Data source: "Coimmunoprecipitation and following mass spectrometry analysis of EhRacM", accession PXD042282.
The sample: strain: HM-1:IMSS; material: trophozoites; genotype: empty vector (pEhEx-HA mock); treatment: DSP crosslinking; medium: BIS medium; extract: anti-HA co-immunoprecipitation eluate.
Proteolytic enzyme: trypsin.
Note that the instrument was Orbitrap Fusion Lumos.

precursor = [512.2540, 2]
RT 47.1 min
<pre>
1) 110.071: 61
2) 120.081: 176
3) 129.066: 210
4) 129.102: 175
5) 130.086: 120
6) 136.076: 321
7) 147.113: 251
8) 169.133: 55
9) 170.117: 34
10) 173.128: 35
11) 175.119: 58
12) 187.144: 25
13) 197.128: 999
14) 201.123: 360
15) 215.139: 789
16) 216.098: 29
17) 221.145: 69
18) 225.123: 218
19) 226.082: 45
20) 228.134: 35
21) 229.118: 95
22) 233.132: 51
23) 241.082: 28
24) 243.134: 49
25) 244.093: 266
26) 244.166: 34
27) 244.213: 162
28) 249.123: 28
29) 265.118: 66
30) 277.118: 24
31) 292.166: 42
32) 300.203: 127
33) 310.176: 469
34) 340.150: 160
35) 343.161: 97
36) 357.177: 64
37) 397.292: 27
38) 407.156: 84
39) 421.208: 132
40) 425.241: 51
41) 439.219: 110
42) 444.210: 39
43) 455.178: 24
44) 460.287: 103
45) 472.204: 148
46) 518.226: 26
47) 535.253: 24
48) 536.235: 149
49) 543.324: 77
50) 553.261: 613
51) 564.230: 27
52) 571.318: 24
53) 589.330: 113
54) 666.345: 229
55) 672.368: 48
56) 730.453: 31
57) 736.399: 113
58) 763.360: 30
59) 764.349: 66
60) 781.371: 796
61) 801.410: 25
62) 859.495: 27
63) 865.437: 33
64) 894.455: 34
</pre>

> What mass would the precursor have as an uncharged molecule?
It comes to 1022.493 Da, via (m/z − 1.00728) × 2.

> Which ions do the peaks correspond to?
147.113 y1 | 310.176 y2 | 439.219 y3 | 553.261 y4 | 666.345 y5 | 781.371 y6 | 894.455 y7 | 243.134 b2 | 129.102 y1-H2O | 130.086 y1-NH3 | 292.166 y2-H2O | 421.208 y3-H2O | 535.253 y4-H2O | 536.235 y4-NH3 | 763.360 y6-H2O | 764.349 y6-NH3 | 225.123 b2-H2O | 340.150 b3-H2O | 215.139 a2 | 201.123 int ID-CO | 216.098 int NE-CO | 226.082 int NE-H2O | 228.134 int IN | 229.118 int ID | 244.093 int NE | 343.161 int DIN | 357.177 int INE | 407.156 int NEY | 472.204 int DINE | 136.076 Imm-Y

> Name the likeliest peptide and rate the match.
1. EIDINEYK (confidence 99%)